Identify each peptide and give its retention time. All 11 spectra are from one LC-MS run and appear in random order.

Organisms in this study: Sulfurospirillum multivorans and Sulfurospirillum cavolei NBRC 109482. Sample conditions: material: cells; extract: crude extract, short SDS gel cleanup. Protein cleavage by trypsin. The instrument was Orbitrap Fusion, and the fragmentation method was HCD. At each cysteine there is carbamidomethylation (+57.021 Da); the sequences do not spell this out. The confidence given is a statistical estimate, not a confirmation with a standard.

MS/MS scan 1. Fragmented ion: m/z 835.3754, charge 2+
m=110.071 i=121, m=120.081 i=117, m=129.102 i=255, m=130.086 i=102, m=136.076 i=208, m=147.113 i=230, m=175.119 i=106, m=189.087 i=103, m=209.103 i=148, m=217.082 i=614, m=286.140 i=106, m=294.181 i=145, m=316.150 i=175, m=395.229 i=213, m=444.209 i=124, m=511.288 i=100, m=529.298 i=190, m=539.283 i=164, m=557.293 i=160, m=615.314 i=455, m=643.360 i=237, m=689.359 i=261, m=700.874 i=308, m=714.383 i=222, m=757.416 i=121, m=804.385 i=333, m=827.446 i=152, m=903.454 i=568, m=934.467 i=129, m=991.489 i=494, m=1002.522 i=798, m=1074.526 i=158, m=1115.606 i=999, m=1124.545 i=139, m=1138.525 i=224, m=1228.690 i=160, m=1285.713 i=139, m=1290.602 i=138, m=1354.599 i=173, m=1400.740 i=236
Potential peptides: {"TDVSEM(ox)GGYVGYTFK": "99%"}
Annotated peaks:
120.081: imm F
129.102: y(1)-H2O
130.086: y(1)-NH3
136.076: imm Y
147.113: y(1)
189.087: a(2)
217.082: b(2)
294.181: y(2)
316.150: b(3)
395.229: y(3)
615.314: y(5)
714.383: y(6)
934.467: y(8)
991.489: y(9)
1074.526: y(10)-CH4SO
1138.525: y(10)
1290.602: y(12)-CH4SO
1354.599: y(12)
RT: 48.2 min

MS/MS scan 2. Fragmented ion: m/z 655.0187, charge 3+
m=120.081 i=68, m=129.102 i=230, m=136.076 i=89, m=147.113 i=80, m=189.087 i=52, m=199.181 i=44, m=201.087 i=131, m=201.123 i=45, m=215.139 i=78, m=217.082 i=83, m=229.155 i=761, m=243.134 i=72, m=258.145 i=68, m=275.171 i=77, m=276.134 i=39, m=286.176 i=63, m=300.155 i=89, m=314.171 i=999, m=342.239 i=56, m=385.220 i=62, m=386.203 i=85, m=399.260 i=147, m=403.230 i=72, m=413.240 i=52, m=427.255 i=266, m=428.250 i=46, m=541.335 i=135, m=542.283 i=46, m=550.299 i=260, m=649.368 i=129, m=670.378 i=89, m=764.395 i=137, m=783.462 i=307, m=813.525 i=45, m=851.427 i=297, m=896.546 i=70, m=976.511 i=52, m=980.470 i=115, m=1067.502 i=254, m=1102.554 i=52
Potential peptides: {"LKDAIIEISESDVFQQK": "99%"}
Annotated peaks:
120.081: imm F
129.102: y(1)-H2O
147.113: y(1)
258.145: y(2)-NH3
275.171: y(2)
300.155: int(DAI)
385.220: y(3)-H2O
386.203: y(3)-NH3
403.230: y(3)
413.240: int(DAII)
427.255: int(AIIE)
428.250: b(4)
541.335: b(5)
550.299: y(4)
649.368: y(5)
764.395: y(6)
783.462: b(7)
851.427: y(7)
896.546: b(8)
980.470: y(8)
1067.502: y(9)
RT: 61.2 min

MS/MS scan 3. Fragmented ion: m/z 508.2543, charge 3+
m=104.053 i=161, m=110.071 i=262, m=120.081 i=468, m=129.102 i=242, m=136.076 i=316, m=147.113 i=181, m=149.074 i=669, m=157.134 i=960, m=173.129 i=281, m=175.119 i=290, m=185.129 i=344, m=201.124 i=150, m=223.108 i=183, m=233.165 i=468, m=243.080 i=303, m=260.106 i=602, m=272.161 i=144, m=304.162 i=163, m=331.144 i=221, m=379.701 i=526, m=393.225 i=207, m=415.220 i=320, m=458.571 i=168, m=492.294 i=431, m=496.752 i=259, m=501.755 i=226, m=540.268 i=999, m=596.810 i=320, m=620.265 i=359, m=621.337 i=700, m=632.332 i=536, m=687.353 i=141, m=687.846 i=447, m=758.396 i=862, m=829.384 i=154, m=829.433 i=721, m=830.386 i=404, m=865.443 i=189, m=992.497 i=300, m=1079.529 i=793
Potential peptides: {"MQAISYAHEVFAR": "99%"}
Annotated peaks:
104.053: imm M
110.071: imm H
120.081: imm F
136.076: imm Y
157.134: int(AI-CO)
173.129: int(IS-CO)
175.119: y(1)
185.129: int(AI)
201.124: int(IS)
243.080: b(2)-NH3
260.106: b(2)
272.161: int(AIS)
331.144: b(3)
379.701: y(6)++
393.225: y(3)
415.220: y(7)++
492.294: y(4)
496.752: y(8)++
540.268: y(9)++
596.810: y(10)++
621.337: y(5)
632.332: y(11)++
687.353: y(12)-H2O++
687.846: y(12)-NH3++
758.396: y(6)
829.433: y(7)
992.497: y(8)
1079.529: y(9)
RT: 48.3 min

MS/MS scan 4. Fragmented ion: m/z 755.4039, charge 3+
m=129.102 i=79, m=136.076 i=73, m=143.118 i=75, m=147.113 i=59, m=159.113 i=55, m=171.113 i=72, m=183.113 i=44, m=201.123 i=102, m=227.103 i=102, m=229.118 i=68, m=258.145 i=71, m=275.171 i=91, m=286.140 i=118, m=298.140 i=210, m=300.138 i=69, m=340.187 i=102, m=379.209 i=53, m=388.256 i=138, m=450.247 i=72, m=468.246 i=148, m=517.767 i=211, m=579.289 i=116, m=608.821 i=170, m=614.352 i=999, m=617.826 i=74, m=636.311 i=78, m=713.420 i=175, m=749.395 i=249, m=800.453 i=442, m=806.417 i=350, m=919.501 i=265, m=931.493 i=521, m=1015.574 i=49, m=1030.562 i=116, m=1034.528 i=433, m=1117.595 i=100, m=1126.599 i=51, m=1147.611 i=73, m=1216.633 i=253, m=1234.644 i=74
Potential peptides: {"AVAHAEGLGIDLSVMSVPELQK": "99%"}
Annotated peaks:
129.102: y(1)-H2O
143.118: a(2)
147.113: y(1)
171.113: b(2)
183.113: int(LS-H2O)
201.123: int(LS)
227.103: int(PE)
229.118: int(ID)
258.145: y(2)-NH3
275.171: y(2)
286.140: int(GID)
340.187: int(PEL)
379.209: b(4)
388.256: y(3)
450.247: b(5)
468.246: int(PELQ)
517.767: b(11)++
579.289: b(6)
608.821: b(13)-H2O++
614.352: y(5)
617.826: b(13)++
636.311: b(7)
713.420: y(6)
749.395: b(8)
800.453: y(7)
806.417: b(9)
919.501: b(10)
931.493: y(8)
1030.562: y(9)
1034.528: b(11)
1117.595: y(10)
1147.611: b(12)
1216.633: b(13)-H2O
1234.644: b(13)
RT: 69.1 min

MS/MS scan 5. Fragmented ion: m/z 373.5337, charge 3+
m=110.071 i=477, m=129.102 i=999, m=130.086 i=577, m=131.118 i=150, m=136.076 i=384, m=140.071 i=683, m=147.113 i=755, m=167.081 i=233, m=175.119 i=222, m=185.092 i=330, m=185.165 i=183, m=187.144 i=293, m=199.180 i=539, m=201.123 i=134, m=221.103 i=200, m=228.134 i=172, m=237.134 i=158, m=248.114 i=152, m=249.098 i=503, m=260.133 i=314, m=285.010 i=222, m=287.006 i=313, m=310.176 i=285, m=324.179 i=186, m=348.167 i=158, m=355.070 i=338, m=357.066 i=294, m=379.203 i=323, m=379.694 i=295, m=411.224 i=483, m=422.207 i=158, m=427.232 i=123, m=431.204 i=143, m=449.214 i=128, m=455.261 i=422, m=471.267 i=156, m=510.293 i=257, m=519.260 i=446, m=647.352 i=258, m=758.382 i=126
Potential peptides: {"ETLQHVTYK": "99%"}
Annotated peaks:
110.071: imm H
129.102: y(1)-H2O
130.086: y(1)-NH3
136.076: imm Y
147.113: y(1)
310.176: y(2)
324.179: y(5)++
379.203: y(6)-H2O++
379.694: y(6)-NH3++
411.224: y(3)
510.293: y(4)
647.352: y(5)
758.382: y(6)-NH3
RT: 21.8 min

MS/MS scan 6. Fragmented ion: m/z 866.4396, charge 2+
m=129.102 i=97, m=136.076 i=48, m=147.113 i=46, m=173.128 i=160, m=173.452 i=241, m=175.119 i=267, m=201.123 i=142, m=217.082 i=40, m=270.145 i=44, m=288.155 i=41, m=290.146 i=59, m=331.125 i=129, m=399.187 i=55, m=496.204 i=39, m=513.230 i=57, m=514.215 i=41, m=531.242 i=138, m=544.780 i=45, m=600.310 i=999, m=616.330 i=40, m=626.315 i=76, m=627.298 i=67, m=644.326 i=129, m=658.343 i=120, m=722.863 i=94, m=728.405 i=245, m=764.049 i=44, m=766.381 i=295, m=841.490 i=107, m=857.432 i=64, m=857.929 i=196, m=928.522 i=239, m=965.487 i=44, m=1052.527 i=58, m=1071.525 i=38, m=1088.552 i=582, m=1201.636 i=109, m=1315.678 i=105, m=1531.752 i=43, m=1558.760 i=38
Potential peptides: {"SLSENICSLKPNVDR": "99%"}
Annotated peaks:
173.128: a(2)
175.119: y(1)
201.123: b(2)
217.082: int(SE)
270.145: b(3)-H2O
288.155: b(3)
290.146: y(2)
331.125: int(SEN)
399.187: b(4)-H2O
513.230: b(5)-H2O
514.215: b(5)-NH3
531.242: b(5)
544.780: y(9)++
600.310: y(5)
616.330: a(6)
626.315: b(6)-H2O
627.298: b(6)-NH3
644.326: b(6)
658.343: y(11)++
722.863: y(12)++
728.405: y(6)
766.381: y(13)++
841.490: y(7)
857.432: precursor-H2O++
857.929: precursor-NH3++
928.522: y(8)
1071.525: y(9)-NH3
1088.552: y(9)
1201.636: y(10)
1315.678: y(11)
1531.752: y(13)
RT: 41.5 min

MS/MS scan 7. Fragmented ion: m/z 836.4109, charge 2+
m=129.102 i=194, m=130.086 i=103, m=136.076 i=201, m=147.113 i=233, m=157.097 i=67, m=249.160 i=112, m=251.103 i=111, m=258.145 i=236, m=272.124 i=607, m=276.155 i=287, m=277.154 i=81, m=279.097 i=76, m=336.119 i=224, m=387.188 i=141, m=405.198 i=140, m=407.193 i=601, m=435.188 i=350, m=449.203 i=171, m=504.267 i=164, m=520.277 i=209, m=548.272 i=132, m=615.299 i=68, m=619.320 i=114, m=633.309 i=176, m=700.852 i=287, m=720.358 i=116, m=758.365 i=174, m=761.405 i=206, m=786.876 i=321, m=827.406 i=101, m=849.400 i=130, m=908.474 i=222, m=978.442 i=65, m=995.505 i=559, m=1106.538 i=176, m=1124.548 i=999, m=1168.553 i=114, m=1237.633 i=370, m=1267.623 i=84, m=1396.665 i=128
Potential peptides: {"VGDYIESFKEVEEK": "99%"}
Annotated peaks:
129.102: a(2)
130.086: y(1)-NH3
136.076: imm Y
147.113: y(1)
157.097: b(2)
249.160: int(YI-CO)
251.103: int(DY-CO)
258.145: y(2)-H2O
272.124: b(3)
276.155: y(2)
277.154: int(YI)
279.097: int(DY)
336.119: int(GDY)
387.188: y(3)-H2O
405.198: y(3)
407.193: a(4)
435.188: b(4)
449.203: int(GDYI)
504.267: y(4)
520.277: a(5)
548.272: b(5)
615.299: y(5)-H2O
619.320: y(10)++
633.309: y(5)
700.852: y(11)++
758.365: y(12)++
761.405: y(6)
786.876: y(13)++
827.406: precursor-H2O++
908.474: y(7)
995.505: y(8)
1106.538: y(9)-H2O
1124.548: y(9)
1168.553: b(10)
1237.633: y(10)
1267.623: b(11)
1396.665: b(12)
RT: 47.7 min

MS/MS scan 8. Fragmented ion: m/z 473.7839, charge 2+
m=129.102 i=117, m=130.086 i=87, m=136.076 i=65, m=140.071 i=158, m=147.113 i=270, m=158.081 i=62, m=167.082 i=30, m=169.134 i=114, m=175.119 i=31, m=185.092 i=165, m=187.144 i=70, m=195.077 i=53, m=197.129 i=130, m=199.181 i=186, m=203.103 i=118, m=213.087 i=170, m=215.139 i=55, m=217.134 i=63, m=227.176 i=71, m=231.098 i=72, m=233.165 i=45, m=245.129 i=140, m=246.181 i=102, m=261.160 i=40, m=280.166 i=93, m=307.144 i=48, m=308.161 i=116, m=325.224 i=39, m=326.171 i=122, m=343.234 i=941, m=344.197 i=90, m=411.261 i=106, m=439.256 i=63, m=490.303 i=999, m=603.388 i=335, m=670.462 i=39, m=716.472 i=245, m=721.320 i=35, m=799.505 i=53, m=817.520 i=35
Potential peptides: {"ETLIFPVK": "99%"}
Annotated peaks:
129.102: y(1)-H2O
130.086: y(1)-NH3
147.113: y(1)
169.134: int(PV-CO)
187.144: int(TL-CO)
197.129: int(PV)
199.181: int(LI-CO)
203.103: a(2)
213.087: b(2)-H2O
215.139: int(TL)
217.134: int(FP-CO)
227.176: int(LI)
231.098: b(2)
233.165: int(IF-CO)
245.129: int(FP)
246.181: y(2)
261.160: int(IF)
325.224: y(3)-H2O
326.171: b(3)-H2O
343.234: y(3)
344.197: int(FPV)
439.256: b(4)-H2O
490.303: y(4)
603.388: y(5)
716.472: y(6)
799.505: y(7)-H2O
817.520: y(7)
RT: 49.9 min

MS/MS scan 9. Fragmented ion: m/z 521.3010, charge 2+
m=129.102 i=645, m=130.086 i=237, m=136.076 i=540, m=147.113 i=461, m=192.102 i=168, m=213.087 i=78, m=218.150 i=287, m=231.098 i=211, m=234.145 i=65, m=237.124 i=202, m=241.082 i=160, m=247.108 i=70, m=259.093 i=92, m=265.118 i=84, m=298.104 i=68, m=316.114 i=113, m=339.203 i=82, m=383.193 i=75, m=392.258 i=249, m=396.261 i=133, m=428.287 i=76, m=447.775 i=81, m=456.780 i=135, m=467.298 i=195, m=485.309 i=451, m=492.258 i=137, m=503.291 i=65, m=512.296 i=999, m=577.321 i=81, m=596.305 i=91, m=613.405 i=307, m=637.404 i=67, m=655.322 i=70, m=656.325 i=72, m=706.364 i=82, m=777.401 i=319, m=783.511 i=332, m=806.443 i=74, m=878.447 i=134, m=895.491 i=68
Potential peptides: {"EEGLKGPLAK": "99%"}
Annotated peaks:
129.102: y(1)-H2O
130.086: y(1)-NH3
147.113: y(1)
218.150: y(2)
231.098: a(2)
241.082: b(2)-H2O
259.093: b(2)
298.104: b(3)-H2O
316.114: b(3)
339.203: int(GPLA)
392.258: y(8)++
396.261: int(LKGP)
428.287: y(4)
447.775: y(9)-H2O++
456.780: y(9)++
485.309: y(5)
512.296: precursor-H2O++
596.305: b(6)-H2O
613.405: y(6)
783.511: y(8)
806.443: b(8)-H2O
895.491: b(9)
RT: 24.2 min

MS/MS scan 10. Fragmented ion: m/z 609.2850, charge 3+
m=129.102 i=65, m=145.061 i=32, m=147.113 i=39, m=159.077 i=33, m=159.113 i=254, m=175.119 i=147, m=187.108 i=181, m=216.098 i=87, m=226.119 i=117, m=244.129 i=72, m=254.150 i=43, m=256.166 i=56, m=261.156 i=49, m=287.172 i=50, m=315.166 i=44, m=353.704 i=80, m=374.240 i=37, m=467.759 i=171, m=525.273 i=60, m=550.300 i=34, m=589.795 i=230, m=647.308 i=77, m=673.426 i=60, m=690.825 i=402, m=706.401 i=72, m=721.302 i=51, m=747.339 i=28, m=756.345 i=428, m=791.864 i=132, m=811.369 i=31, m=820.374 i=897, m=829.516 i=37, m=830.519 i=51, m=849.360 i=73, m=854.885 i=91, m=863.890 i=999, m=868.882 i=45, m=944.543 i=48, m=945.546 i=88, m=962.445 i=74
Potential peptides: {"VSGAMSDEDLDRFVER": "99%"}
Annotated peaks:
145.061: int(SG)
159.113: a(2)
175.119: y(1)
187.108: b(2)
216.098: int(SGA)
226.119: b(3)-H2O
244.129: b(3)
287.172: a(4)
315.166: b(4)
353.704: y(5)++
467.759: y(7)++
525.273: y(8)++
550.300: y(4)
589.795: y(9)++
647.308: y(10)++
690.825: y(11)++
706.401: y(5)
747.339: y(12)-H2O++
756.345: y(12)++
791.864: y(13)++
811.369: y(14)-H2O++
820.374: y(14)++
854.885: y(15)-H2O++
863.890: y(15)++
RT: 49.6 min

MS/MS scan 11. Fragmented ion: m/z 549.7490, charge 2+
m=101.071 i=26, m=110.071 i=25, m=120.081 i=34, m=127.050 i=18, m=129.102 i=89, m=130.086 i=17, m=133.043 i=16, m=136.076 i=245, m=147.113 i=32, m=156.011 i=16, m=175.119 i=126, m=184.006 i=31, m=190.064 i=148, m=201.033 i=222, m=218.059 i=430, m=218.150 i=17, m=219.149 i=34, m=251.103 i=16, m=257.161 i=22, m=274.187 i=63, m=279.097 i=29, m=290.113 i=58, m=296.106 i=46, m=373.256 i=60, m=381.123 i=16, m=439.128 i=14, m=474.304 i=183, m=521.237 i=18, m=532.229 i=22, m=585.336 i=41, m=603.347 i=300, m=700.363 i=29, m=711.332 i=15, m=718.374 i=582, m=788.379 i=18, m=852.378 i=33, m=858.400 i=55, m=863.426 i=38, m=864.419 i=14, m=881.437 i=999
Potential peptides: {"GCYDETVVR": "99%"}
Annotated peaks:
133.043: imm C(cam)
136.076: imm Y
175.119: y(1)
190.064: a(2)
218.059: b(2)
251.103: int(YD-CO)
257.161: y(2)-NH3
274.187: y(2)
279.097: int(YD)
373.256: y(3)
381.123: b(3)
439.128: int(CYD)
474.304: y(4)
521.237: y(8)++
585.336: y(5)-H2O
603.347: y(5)
700.363: y(6)-H2O
718.374: y(6)
863.426: y(7)-H2O
881.437: y(7)
RT: 27.0 min